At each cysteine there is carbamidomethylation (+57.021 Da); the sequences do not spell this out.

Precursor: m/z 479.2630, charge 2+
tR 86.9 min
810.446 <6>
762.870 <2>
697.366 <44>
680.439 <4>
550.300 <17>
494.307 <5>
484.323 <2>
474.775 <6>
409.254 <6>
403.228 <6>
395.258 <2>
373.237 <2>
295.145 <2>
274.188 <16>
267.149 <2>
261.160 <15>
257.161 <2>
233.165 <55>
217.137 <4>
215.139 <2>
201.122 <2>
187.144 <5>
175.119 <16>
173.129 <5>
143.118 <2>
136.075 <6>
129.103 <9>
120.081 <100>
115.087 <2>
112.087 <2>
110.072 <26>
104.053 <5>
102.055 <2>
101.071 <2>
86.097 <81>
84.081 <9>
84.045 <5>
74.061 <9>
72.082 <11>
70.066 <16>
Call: FLFFEVR 0.99
Modified residues: none; Molecular formula: C49H68N10O10; Share of listed intensity explained: 74%; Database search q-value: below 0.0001; Protein: ImpG/VasA (MXAN_4811, Q1D301); Location: 246-252; Stretches of unproven order: none
Fragment annotation:
m/z 175.119: y1
m/z 274.188: y2
m/z 403.228: y3
m/z 550.300: y4
m/z 697.366: y5
m/z 810.446: y6
m/z 261.160: b2
m/z 257.161: y2-NH3
m/z 233.165: a2
m/z 267.149: int FF-CO
m/z 295.145: int FF
m/z 72.082: imm(V)
m/z 84.045: imm(E-H2O)
m/z 86.097: imm(L/I)
m/z 102.055: imm(E)
m/z 112.087: imm(R-NH3)
m/z 120.081: imm(F)

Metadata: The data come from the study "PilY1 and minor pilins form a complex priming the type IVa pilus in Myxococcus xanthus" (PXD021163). Organism of origin: Myxococcus xanthus DK 1622. Experimental condition: strain: DK1622 derivative. Proteins were digested with trypsin. MS used: Q Exactive.